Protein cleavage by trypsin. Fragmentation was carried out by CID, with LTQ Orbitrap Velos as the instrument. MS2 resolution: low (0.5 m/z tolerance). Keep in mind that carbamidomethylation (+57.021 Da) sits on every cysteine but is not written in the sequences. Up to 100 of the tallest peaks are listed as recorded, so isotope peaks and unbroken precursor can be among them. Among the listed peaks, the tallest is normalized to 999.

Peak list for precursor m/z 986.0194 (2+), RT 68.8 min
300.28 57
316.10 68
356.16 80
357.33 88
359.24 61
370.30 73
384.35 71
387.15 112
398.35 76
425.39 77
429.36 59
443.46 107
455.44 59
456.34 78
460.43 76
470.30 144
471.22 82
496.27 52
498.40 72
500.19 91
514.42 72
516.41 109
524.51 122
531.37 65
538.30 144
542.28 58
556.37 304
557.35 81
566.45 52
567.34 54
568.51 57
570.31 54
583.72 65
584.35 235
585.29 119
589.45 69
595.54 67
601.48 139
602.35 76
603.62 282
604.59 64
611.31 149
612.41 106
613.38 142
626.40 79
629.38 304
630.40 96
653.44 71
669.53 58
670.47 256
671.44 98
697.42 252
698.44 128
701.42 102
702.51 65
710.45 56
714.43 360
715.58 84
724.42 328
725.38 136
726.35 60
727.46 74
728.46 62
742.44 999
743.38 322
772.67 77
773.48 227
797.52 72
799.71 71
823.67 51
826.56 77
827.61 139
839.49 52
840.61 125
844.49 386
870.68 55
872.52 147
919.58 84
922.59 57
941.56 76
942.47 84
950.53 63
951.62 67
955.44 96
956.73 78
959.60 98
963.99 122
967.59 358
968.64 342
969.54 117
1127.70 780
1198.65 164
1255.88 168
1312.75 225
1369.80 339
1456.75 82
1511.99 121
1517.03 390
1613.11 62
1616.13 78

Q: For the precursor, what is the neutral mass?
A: That works out to 1970.024 Da: (m/z − 1.00728) × 2.

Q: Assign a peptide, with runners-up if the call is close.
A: VQQVFGGGAPASVALETPDK
Conf.: high

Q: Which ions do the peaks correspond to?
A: 359.24 (y3+); 460.43 (y4+); 589.45 (y5+); 872.52 (y8+); 959.60 (y9+); 1127.70 (y11+); 1312.75 (y14+); 1369.80 (y15+); 1517.03 (y16+); 356.16 (b3+); 455.44 (b4+); 602.35 (b5+); 844.49 (b9+); 1511.99 (b16+); 942.47 (y9-NH3+); 584.35 (b5-H2O+); 826.56 (b9-H2O+); 827.61 (b9-NH3+); 773.48 (y7+ or b8+); 1198.65 (b13+ or y12+)

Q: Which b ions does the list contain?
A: b3, b4, b5, b9 and b16.

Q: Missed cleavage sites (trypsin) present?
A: No site was missed.

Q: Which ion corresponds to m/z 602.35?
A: The signal at m/z 602.35 corresponds to b5+, namely the first 5 residues (VQQVF), charge 1+.

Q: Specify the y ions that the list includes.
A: y3, y4, y5, y8, y9, y11, y14, y15 and y16.